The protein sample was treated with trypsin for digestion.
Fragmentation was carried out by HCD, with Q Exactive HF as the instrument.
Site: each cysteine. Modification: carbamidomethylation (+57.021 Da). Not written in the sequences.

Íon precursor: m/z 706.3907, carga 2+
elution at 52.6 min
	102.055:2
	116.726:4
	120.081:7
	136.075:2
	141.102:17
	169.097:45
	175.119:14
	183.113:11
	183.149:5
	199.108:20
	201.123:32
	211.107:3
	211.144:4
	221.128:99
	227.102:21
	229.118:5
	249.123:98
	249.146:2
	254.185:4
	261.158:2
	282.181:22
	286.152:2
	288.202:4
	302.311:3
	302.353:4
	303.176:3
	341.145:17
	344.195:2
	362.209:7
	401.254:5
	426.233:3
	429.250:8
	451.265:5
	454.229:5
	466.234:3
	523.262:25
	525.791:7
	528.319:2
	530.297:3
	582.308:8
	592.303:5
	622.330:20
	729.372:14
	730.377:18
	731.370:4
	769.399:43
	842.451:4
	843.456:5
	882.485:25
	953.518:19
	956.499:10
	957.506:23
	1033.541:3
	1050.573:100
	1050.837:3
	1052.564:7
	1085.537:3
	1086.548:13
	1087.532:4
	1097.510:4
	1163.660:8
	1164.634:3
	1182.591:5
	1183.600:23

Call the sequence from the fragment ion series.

Since the precursor at m/z 706.3907 has charge 2+, its neutral mass is 1410.767 Da.

y-ion ladder, read starting at the C-terminus, from H2O plus a proton (19.018):
y1 175.119: +156.101 = R
y2 303.176: +128.057 = Q
y4 523.262: +220.086 = maybe G + Y; order not shown
y5 622.330: +99.068 = V
y6 769.399: +147.069 = F
y7 882.485: +113.086 = L/I
y8 953.518: +71.033 = A
y9 1050.573: +97.055 = P
y10 1163.660: +113.087 = L/I
The last y ion falls 248.11 short of MH+, which corresponds to maybe F + T; order not shown

b ions read from the N-terminal end; the starting point is a proton (1.007):
b2 249.123: +248.116 = maybe F + T; order not shown
b3 362.209: +113.086 = L/I
b5 530.297: +168.088 = maybe A + P; order not shown

So far the sequence reads (248.116 Da)LPALFV(220.086 Da)QR, with masses in place of the unread parts. L = Leu or Ile.

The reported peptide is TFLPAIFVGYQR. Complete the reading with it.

Gap 248.116 -> TF (248.116)
Gap 220.086 -> GY (220.085)
Total: 1410.766 Da calculated, 1410.767 Da from the precursor.

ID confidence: near certain
What each peak is: 120.081: Imm-F | 136.075: Imm-Y | 141.102: int. PA-CO | 169.097: int. PA | 175.119: y(1) | 183.149: int. LP-CO | 211.144: int. LP | 221.128: a(2) | 249.123: b(2) | 261.158: int. FL | 282.181: int. LPA | 286.152: y(2)-NH3 | 303.176: y(2) | 344.195: b(3)-H2O | 362.209: b(3) | 429.250: int. FLPA | 523.262: y(4) | 525.791: y(9)^2+ | 528.319: int. PAIFV | 530.297: b(5) | 622.330: y(5) | 769.399: y(6) | 882.485: y(7) | 953.518: y(8) | 1033.541: y(9)-NH3 | 1050.573: y(9) | 1163.660: y(10)
Further peaks fit a co-eluting peptide: EVPENLFMYLR (2+, m/z 705.86): 229.118: b(2) | 288.202: y(2) | 451.265: y(3) | 582.308: y(4) | 729.372: y(5) | 956.499: y(7) | 1182.591: y(9)